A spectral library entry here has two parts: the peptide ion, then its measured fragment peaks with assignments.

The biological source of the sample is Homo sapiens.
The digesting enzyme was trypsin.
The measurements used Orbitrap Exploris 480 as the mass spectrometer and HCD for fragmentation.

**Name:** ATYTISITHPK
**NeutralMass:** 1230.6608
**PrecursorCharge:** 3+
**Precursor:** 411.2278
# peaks
682.389=1000 = y6
136.076=748 = imm Y
227.293=548
237.124=534 = int TY-28
145.097=495 = a2
244.166=403 = y2
187.144=401 = int TI-28
795.472=375 = y7
482.273=343 = y4
173.092=296 = b2
227.301=275
265.118=271 = int TY
896.520=250 = y8
608.323=193
120.081=188
607.319=169
595.357=159 = y5
247.108=145 = int TY-18
185.165=145
173.129=140 = int IS-28
192.102=133
318.145=123 = b3-18
129.102=115 = y1-18
381.225=114 = y3
127.087=114
215.139=107 = int TI
239.114=107 = int TH
147.113=100 = y1
201.124=100 = int IS
439.230=94 = int SITH
530.296=91 = y9^2
721.406=79
213.160=78
576.279=77
187.108=76
175.119=71
300.130=68
419.194=67 = b4-18
219.150=65
319.111=65
381.546=61
159.092=59
421.218=58
226.155=56 = y2-18
303.678=56
341.698=55 = y6^2
360.193=55
720.403=55
521.289=53 = y9-18^2
366.166=52 = int TYT
130.087=51 = y1-17
136.079=50
537.279=46
453.762=46
261.650=46
653.361=46
352.199=45 = int ITH
550.286=45 = b5
164.687=44
197.129=43 = int TI-18
124.446=42
571.812=42 = y10-18^2
693.914=42
402.721=42
How sure: very high, 99%

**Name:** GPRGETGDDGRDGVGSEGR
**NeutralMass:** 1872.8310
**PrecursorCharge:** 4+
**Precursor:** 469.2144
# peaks
227.300=1000
227.292=931
505.236=574 = y5
610.268=569 = y12^2
635.773=532 = b13^2
552.755=457 = y11^2
495.241=387 = y10^2
639.281=296 = y13^2 M+1
638.780=256 = y13^2
232.140=244 = y2
361.183=214 = y3
530.759=167
497.246=166 = b5
129.102=165
224.611=164 = y4^2
496.237=155
463.547=153
645.808=148
627.270=142
650.800=142
443.534=137
655.315=135 = b7
466.731=130 = y9^2
447.241=123
448.215=114 = y4
588.796=114
629.771=113 = y13-18^2
147.113=110
285.654=104
598.295=97 = b6
1036.468=92
158.093=91 = y1-17
457.544=90
713.817=90 = b15^2
414.852=84
464.961=84 = prec-17^4
296.656=82
982.498=82
175.119=81 = y1
448.530=81
149.946=78
599.328=77
660.717=76
665.678=76
318.373=76
626.766=75 = b13-18^2
455.210=75
318.385=74
486.237=74 = y10-18^2
471.166=74
159.076=73 = int TG
543.753=72 = y11-18^2
644.244=72
131.081=72 = int TG-28
409.560=71
527.920=69
161.306=68
593.730=68
324.713=67
144.028=66
192.372=65
189.100=65
238.919=64
190.490=63
How sure: very high, 99%

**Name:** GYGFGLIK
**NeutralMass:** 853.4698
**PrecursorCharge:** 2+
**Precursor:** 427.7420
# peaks
193.097=1000 = a2
634.393=749 = y6
136.076=522 = imm Y
129.102=255 = y1-18
375.203=131 = int GFGL
227.293=119
221.092=118 = b2
260.197=100 = y2
227.301=92
697.363=89
147.113=85 = y1
347.208=84
262.119=79 = int GFG
157.097=70
430.303=68 = y4
577.371=65 = y5
460.293=53
469.252=51
130.086=51 = y1-17
278.114=46 = b3
120.081=43 = imm F
340.180=43
332.193=33
488.288=31
568.321=27
149.071=25
177.102=25 = int GF-28
349.185=24
312.178=23
679.353=21
419.239=19 = prec-18^2 M+1
551.258=19
201.123=19
418.737=19 = prec-18^2
399.232=19 = y7^2
286.140=18
561.303=18
258.109=16
366.178=16
228.123=16
577.278=16 = b6-18
318.181=15 = int FGL
240.098=14
205.097=14 = int GF
452.225=14
242.187=14 = y2-18
133.076=13
373.281=13 = y3
330.182=13
398.720=12
175.119=12
280.014=12
320.209=12
235.130=11
422.215=11
145.061=11
159.092=11
341.157=11
480.221=10
284.687=10
143.094=10
252.109=10
How sure: very high, 99%

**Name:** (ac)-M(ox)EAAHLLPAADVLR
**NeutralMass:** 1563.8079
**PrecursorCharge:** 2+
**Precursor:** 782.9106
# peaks
227.296=1000
741.424=284 = y7
750.912=244 = prec-64^2
854.509=122 = y8
967.594=119 = y9
711.314=96 = b6
1166.651=93
1079.621=87
598.230=83 = b5
1104.653=81 = y10
824.399=76 = b7
387.272=63 = y3
773.906=59 = prec-18^2
643.315=59
540.314=58
120.081=54
647.315=54 = b6-64
743.343=54
147.113=49
923.967=47
256.129=45
390.133=45 = b3
300.192=45
553.329=43
588.348=42 = y11^2
136.076=41
175.119=40 = y1
570.236=39 = a5
190.053=39 = b1
458.208=38
399.260=37
185.092=36
1157.158=35
319.096=35 = b2
201.123=34
760.397=34 = b7-64
129.102=33
1175.690=33 = y11
752.570=33
676.390=32
366.457=32
267.476=31
895.858=31
1133.512=29
1068.266=29
185.043=29
552.831=28 = y10^2
206.125=28
729.369=28
1008.976=28
405.195=28
621.825=27
866.143=27
426.553=27
241.968=27
137.158=26
171.223=26
133.298=25
311.456=25
699.235=25
182.335=25
188.029=24
343.379=23
302.253=23
How sure: very high, 99%